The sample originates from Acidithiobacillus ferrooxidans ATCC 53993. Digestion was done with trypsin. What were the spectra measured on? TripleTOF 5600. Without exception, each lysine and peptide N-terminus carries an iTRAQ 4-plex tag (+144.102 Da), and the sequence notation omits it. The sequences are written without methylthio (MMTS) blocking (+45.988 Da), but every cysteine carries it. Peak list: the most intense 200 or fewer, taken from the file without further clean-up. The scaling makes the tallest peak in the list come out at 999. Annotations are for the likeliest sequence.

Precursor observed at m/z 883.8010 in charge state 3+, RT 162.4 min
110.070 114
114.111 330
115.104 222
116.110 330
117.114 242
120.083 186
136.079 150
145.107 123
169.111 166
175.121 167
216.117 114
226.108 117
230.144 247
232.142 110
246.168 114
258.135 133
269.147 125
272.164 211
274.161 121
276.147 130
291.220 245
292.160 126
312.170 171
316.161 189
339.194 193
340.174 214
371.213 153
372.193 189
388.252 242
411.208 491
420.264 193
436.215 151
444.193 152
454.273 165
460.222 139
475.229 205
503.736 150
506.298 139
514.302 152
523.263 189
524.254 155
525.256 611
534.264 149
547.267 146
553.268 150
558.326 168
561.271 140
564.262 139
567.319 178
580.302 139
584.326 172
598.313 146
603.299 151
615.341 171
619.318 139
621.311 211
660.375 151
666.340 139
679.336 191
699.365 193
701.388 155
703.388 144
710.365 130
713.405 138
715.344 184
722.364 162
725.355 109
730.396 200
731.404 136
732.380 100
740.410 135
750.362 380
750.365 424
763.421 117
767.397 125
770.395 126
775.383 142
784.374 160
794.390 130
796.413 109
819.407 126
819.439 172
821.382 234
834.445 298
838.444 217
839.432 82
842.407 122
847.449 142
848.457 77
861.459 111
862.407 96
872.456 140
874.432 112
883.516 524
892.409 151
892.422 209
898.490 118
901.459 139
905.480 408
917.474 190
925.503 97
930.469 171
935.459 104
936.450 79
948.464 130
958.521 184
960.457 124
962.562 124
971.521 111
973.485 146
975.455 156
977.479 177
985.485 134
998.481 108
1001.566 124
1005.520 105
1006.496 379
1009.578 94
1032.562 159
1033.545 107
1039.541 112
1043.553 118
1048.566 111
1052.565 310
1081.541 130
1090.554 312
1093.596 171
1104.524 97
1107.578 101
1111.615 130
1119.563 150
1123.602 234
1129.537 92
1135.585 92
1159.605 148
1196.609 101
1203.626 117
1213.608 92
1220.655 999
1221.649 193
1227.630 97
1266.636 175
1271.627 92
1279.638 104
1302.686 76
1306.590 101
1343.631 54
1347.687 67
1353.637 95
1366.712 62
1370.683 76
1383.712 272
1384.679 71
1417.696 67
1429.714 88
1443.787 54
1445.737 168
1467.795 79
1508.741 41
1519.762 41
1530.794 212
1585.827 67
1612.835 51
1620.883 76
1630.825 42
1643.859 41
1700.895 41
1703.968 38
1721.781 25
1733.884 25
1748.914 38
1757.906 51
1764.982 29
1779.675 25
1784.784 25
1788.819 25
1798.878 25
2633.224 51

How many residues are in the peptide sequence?
A total of 25 residues.

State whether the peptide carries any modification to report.
No, none to report.

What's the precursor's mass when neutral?
2648.381 Da, i.e. (m/z − 1.00728) × 3.

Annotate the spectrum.
m/z 1220.66: y11
m/z 525.26: b4
m/z 411.21: b8^2
m/z 750.37: b7
m/z 905.48: y8
m/z 1006.50: b11
m/z 114.11: tag reporter
m/z 116.11: tag reporter
m/z 1052.57: y9
m/z 834.45: y7
m/z 1383.71: y12
m/z 117.11: tag reporter
m/z 1123.60: y10
m/z 115.10: tag reporter
m/z 340.17: b6^2
m/z 1530.79: y13
m/z 892.42: b9
m/z 475.23: b10^2
m/z 1221.65: y11+i
m/z 339.19: b2
m/z 679.34: b6
m/z 120.08: Imm-F
m/z 715.34: b14^2
m/z 977.48: y19-17^2
m/z 1266.64: b13
m/z 175.12: y1
m/z 503.74: b11^2
m/z 1119.56: b12
m/z 763.42: y6
m/z 1203.63: y11-17
m/z 110.07: Imm-H
m/z 874.43: b9-18
m/z 1005.52: y20-18^2
m/z 1429.71: b14
m/z 1366.71: y12-17
m/z 1757.91: y16
m/z 1700.90: y15
m/z 1508.74: b15-18
m/z 1643.86: y14

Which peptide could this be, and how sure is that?
GHADPGAAAGGLFYPAFAAQELFAR (0.90)

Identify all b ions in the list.
b2, b4, b6, b7, b8, b9, b10, b11, b12, b13 and b14.

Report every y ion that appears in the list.
y1, y6, y7, y8, y9, y10, y11, y12, y13, y14, y15 and y16.

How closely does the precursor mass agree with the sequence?
theoretical_mz=883.7825; error=+20.9 ppm.